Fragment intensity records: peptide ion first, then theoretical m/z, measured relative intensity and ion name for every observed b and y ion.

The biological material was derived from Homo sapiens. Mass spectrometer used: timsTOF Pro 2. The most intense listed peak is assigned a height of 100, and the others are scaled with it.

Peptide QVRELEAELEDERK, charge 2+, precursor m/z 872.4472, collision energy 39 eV
303.214 (71) (y2)
432.257 (100) (y3)
789.410 (68) (y6)
955.484 (66) (b8)
1197.611 (94) (b10)
1312.638 (23) (b11)

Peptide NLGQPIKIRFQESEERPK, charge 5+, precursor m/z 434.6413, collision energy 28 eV
228.134 (53) (b2)
285.156 (51) (b3)
400.267 (14) (y3)
413.214 (39) (b4)
510.819 (17) (b9++)
529.309 (53) (y4)
653.331 (51) (y10++)
658.352 (46) (y5)
709.873 (100) (y11++)
745.384 (99) (y6)
756.420 (49) (b13++)
773.920 (85) (y12++)
830.462 (54) (y13++)
878.989 (42) (y14++)

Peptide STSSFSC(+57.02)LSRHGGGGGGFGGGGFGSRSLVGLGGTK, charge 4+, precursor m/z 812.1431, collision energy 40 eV
362.203 (42) (y4)
510.219 (42) (b5)
532.309 (7) (y6)
597.251 (55) (b6)
631.377 (70) (y7)
654.294 (11) (b12++)
711.315 (54) (b14++)
725.394 (52) (y16++)
831.493 (42) (y9)
855.950 (52) (y19++)
884.460 (73) (y20++)
912.971 (58) (y21++)
941.482 (43) (y22++)
969.993 (74) (y23++)
998.503 (87) (y24++)
1057.958 (80) (b23++)
1067.033 (100) (y25++)
1113.499 (30) (b10)
1131.648 (34) (y12)
1145.083 (73) (y26++)
1499.702 (68) (b33++)

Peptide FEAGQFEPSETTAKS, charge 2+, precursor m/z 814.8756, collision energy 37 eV
277.118 (70) (b2)
305.182 (41) (y3)
348.155 (52) (b3)
405.177 (39) (b4)
406.230 (76) (y4)
507.277 (42) (y5)
533.235 (100) (b5)
680.304 (55) (b6)
723.352 (34) (y7)
809.346 (46) (b7)
820.405 (58) (y8)
906.399 (43) (b8)
949.447 (81) (y9)
993.431 (47) (b9)
1096.516 (56) (y10)
1122.474 (74) (b10)
1224.574 (11) (y11)
1281.596 (45) (y12)
1352.633 (39) (y13)
1395.606 (33) (b13)

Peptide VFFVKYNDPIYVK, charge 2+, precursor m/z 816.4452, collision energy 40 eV
246.181 (75) (y2)
247.144 (75) (b2)
394.213 (100) (b3)
409.245 (45) (y3)
493.281 (42) (b4)
619.381 (77) (y5)
621.376 (37) (b5)
734.408 (38) (y6)
784.439 (60) (b6)
848.451 (74) (y7)
1011.515 (54) (y8)
1013.509 (41) (b8)
1139.609 (52) (y9)
1223.646 (49) (b10)
1238.678 (27) (y10)
1385.746 (36) (y11)

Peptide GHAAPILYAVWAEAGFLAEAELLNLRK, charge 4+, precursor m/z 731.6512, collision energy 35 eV
660.383 (100) (b7)
756.509 (30) (y6)
772.943 (65) (y14++)
823.446 (6) (b8)
894.483 (41) (b9)
956.589 (28) (y8)
966.023 (45) (y17++)
993.552 (57) (b10)
1015.557 (54) (y18++)
1269.753 (39) (y11)

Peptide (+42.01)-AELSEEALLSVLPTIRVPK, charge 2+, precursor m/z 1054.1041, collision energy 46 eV
244.166 (21) (y2)
356.182 (27) (b3)
443.214 (23) (b4)
499.335 (22) (y4)
572.256 (11) (b5)
612.419 (13) (y5)
701.299 (34) (b6)
713.467 (9) (y6)
772.336 (100) (b7)
810.520 (92) (y7)
885.420 (63) (b8)
923.604 (51) (y8)
998.504 (37) (b9)
1022.672 (52) (y9)
1085.536 (13) (b10)
1109.704 (19) (y10)
1184.604 (2) (b11)
1222.788 (42) (y11)
1297.689 (11) (b12)
1335.872 (15) (y12)
1406.909 (14) (y13)
1535.952 (16) (y14)

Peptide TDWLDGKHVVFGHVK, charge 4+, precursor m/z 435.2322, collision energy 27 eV
217.082 (76) (b2)
343.703 (100) (y6++)
383.240 (91) (y3)
554.325 (72) (y10++)
587.330 (92) (y5)
611.838 (69) (y11++)
668.380 (36) (y12++)
686.398 (78) (y6)
785.467 (78) (y7)
922.526 (64) (y8)

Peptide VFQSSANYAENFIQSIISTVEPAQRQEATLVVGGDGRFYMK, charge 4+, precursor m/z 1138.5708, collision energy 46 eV
375.203 (90) (b3)
549.267 (78) (b5)
620.304 (80) (b6)
801.408 (43) (y6)
897.410 (64) (b8)
968.447 (64) (b9)
973.456 (39) (y8)
1030.478 (58) (y9)
1097.490 (66) (b10)
1112.071 (93) (y20++)
1320.166 (77) (y24++)
1341.698 (78) (y12)
1358.601 (54) (b12)
1376.708 (100) (y25++)
1476.766 (60) (y27++)

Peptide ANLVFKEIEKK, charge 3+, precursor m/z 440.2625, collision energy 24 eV
275.208 (40) (y2)
387.740 (32) (y6++)
398.240 (27) (b4)
404.250 (35) (y3)
461.274 (82) (y7++)
510.808 (100) (y8++)
517.334 (45) (y4)
567.350 (93) (y9++)
624.372 (99) (y10++)
646.377 (21) (y5)
774.472 (95) (y6)
802.446 (16) (b7)
921.540 (30) (y7)
1020.609 (28) (y8)

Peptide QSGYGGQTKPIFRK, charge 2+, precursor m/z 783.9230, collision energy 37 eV
450.282 (33) (y3)
493.204 (74) (b5)
660.419 (100) (y5)
779.332 (52) (b8)
889.562 (38) (y7)
1131.663 (47) (y10)

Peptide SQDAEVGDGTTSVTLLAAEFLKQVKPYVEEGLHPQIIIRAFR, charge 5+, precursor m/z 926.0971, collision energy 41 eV
331.125 (67) (b3)
402.162 (79) (b4)
531.205 (63) (b5)
625.878 (79) (y10++)
630.273 (61) (b6)
687.294 (48) (b7)
710.930 (70) (y12++)
775.452 (55) (y13++)
802.321 (100) (b8)
889.507 (85) (y15++)
1019.565 (17) (y17++)
1083.613 (43) (y18++)
1133.147 (66) (y19++)
1148.470 (39) (b12)
1231.126 (49) (b24++)
1295.174 (74) (b25++)

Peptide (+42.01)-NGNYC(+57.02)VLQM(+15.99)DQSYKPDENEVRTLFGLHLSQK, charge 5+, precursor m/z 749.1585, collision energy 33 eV
362.203 (55) (y3)
475.287 (38) (y4)
699.914 (64) (y12++)
725.430 (27) (y6)
885.979 (51) (y15++)
992.018 (100) (y17++)
1302.656 (48) (y22++)